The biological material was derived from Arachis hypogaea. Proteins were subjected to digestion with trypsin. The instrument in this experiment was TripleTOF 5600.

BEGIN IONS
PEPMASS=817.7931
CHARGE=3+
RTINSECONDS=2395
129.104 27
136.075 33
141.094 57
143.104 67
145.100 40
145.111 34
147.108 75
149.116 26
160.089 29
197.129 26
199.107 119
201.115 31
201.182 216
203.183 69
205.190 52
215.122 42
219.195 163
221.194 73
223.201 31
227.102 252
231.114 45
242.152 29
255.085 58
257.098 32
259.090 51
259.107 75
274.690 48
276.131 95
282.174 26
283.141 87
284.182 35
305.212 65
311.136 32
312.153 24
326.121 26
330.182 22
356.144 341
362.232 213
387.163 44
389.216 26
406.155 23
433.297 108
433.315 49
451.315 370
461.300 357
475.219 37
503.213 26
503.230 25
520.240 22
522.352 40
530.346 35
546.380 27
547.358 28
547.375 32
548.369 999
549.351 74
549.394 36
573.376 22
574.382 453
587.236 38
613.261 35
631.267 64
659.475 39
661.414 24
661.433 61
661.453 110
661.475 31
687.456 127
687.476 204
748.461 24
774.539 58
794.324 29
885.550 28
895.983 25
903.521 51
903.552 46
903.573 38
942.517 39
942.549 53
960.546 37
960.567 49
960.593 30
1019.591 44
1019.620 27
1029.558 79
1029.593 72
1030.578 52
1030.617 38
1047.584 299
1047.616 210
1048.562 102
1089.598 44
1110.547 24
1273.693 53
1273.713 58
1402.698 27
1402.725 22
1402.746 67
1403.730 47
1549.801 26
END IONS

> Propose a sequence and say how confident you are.
[+304.2054]-GVLLESGSPEEFQLLPK[+304.2054]
Reliability: 99%

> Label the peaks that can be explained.
199.11 (int(PE-CO)); 227.10 (int(PE)); 259.09 (int(EE)); 274.69 (y2^2); 305.21 (tag ion); 356.14 (int(PEE)); 362.23 (b1); 389.22 (int(FQL)); 433.32 (a2); 451.32 (y1); 461.30 (b2); 503.21 (int(PEEF)); 548.37 (y2); 574.38 (b3); 631.27 (int(PEEFQ)); 659.48 (a4); 661.45 (y3); 687.48 (b4); 774.54 (y4); 885.55 (b6-H2O); 903.55 (b6); 942.55 (b7-H2O); 960.57 (b7); 1029.59 (b8-H2O); 1047.58 (b8); 1273.69 (b10); 1402.75 (b11); 1549.80 (b12)

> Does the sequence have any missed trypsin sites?
Missed cleavages: none.